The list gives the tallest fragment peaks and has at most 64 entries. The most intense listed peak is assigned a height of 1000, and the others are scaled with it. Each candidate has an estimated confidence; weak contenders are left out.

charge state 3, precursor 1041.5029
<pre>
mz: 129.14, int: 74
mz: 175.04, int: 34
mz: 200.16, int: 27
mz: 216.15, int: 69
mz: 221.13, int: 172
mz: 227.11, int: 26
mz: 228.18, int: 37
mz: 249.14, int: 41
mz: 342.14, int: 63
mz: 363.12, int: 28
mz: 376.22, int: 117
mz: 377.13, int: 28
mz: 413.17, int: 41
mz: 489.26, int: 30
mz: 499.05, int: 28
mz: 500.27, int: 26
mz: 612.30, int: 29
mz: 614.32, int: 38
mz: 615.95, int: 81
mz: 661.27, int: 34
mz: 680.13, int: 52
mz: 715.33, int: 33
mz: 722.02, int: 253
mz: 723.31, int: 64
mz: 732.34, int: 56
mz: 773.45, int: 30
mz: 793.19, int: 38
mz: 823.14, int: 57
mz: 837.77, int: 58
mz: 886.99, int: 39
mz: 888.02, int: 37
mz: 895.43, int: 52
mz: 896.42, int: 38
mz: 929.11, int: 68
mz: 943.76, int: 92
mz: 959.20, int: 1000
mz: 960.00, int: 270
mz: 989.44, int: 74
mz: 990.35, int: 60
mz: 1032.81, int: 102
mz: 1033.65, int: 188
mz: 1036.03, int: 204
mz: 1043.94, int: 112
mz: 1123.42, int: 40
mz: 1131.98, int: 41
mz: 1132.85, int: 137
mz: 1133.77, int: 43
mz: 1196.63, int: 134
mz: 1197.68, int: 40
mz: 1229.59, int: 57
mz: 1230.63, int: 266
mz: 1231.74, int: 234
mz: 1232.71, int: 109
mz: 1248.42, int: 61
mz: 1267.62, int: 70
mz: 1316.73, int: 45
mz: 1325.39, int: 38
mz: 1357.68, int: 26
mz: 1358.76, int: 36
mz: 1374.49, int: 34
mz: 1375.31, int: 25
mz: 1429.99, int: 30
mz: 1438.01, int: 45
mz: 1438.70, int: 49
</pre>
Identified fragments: y1 (175.04) | a2 (221.13) | b2 (249.14) | y4 (376.22) | y4 M+1 (377.13) | y12^2 (615.95) | b6 (661.27) | y14^2 (723.31) | y18^2 (943.76) | y27^3 (959.20) | b9 (989.44) | y10 (1032.81) | y21^2 (1131.98) | y12 (1230.63) | y13 (1358.76) | y27^2 (1438.01)
Top hit: TFPEDAAKEFTPDEVSKPTANDIKDGGSR - 99%
Modified residues: none
Molecular formula: C134H208N36O50
Calculated mass: 3121.4840 Da
Error: +0.9 ppm
Bond coverage: 11 of 28
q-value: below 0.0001
Taxon: Mus musculus
Neutral mass: 3121.487 Da
Order taken from the database: T1-F2, P3-A6, A7-K8, F10-T11, P12-V15, P18-T19, A20-D25, G26-S28

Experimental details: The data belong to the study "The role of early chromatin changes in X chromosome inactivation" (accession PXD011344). Origin (species): Mus musculus. The study examines the order of chromatin and transcription changes during X chromosome loss of activity, induced by doxycycline-driven Xist expression in female mouse embryonic stem cells. To find HDAC3 interaction partners, anti-FLAG immunoprecipitations from endogenously 3xFLAG-tagged HDAC3 cells were compared with untagged parental cells by label-free mass spectrometry, in five replicates each. The sample: strain: TX1072 female embryonic stem cell line or derived clone; material: embryonic stem cell nuclear extract; extract: anti-FLAG immunoprecipitation, on-bead digest. Digest: trypsin. Instrument: Orbitrap Fusion (fragmentation by HCD). The fragment scans are low resolution (about ±0.5 m/z).